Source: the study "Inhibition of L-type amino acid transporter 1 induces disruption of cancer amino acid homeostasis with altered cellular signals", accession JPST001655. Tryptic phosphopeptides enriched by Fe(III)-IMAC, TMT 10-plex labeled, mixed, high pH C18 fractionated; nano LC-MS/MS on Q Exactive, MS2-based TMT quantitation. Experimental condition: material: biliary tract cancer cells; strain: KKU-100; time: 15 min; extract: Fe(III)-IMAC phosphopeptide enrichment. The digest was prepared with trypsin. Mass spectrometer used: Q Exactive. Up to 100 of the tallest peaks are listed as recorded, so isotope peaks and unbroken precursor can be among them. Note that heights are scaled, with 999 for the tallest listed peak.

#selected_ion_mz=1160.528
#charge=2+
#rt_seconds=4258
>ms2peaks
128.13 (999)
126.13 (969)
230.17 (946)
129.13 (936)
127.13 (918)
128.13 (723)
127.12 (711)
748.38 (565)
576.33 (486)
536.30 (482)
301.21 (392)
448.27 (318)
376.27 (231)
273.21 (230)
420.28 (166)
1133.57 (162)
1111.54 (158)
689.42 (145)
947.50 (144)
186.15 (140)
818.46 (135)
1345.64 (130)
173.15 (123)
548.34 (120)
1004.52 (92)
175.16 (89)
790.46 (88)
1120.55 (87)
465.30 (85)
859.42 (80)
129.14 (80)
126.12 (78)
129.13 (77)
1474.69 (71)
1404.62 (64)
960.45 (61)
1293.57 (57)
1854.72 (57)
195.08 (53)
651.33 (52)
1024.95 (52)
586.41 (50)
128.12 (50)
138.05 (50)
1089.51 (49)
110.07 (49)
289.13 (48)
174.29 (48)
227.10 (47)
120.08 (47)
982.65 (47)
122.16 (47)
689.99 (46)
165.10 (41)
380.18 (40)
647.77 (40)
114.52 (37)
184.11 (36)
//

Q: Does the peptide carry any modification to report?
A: Yes (a TMT 6/10/11-plex tag on the N-terminus, phosphorylation on T10, carbamidomethylation on C14 and a TMT 6/10/11-plex tag on K15).

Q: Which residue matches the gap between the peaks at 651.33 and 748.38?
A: A gap of 97.05 fits proline (P), residue mass 97.05.

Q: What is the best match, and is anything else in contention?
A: [TMT6plex]-AFQLEEGEET[Phospho]EPDC[Carbamidomethyl]K[TMT6plex]
Certainty: firm, 99%

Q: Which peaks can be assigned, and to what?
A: 120.08 imm F, 126.12 tag reporter, 126.13 tag reporter, 127.12 tag reporter, 127.13 tag reporter, 128.12 tag reporter, 128.13 tag reporter, 128.13 tag reporter, 129.13 tag reporter, 129.13 tag reporter, 129.14 tag reporter, 227.10 EP internal, 230.17 cleaved tag, 273.21 a1, 301.21 b1, 376.27 y1, 420.28 a2, 448.27 b2, 536.30 y2, 548.34 a3, 576.33 b3, 651.33 y3, 689.42 b4, 748.38 y4, 790.46 a5, 818.46 b5, 859.42 y5-H2O, 947.50 b6, 1004.52 b7, 1089.51 y7-H3PO4, 1111.54 precursor-H3PO4^2, 1133.57 b8, 1345.64 b10-H3PO4, 1404.62 y10-H3PO4, 1474.69 b11-H3PO4

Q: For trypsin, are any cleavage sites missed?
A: None.

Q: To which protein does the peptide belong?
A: Coilin (COIL, P38432), residues 113 to 127.